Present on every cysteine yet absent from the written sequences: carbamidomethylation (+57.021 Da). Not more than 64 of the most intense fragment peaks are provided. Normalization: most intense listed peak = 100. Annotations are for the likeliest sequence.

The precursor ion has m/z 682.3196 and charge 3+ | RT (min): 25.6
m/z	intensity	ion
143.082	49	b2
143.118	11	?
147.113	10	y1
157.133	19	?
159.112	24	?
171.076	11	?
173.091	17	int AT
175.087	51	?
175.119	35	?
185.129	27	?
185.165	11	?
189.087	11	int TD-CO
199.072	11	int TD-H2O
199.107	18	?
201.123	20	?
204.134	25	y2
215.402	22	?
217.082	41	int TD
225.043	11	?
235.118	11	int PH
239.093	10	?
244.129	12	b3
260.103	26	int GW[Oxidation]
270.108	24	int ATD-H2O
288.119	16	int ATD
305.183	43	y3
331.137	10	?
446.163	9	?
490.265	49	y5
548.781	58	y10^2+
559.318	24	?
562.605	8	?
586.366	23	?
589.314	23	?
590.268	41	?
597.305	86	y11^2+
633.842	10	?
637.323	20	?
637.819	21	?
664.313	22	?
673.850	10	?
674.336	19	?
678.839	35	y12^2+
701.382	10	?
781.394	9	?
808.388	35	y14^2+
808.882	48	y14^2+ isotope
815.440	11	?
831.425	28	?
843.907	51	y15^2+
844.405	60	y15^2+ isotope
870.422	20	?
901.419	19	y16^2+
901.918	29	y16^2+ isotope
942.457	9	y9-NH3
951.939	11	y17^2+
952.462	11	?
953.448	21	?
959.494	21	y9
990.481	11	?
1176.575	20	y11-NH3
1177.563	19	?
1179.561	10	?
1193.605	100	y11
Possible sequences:
* AATDAGW[Oxidation]YPHQNQVGQTGK: 0.75

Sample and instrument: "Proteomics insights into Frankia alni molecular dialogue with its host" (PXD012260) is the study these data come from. The sample was prepared from Frankia alni ACN14a. Sample conditions: strain: ACN14a. Digestion protease: trypsin. Acquired on Q Exactive.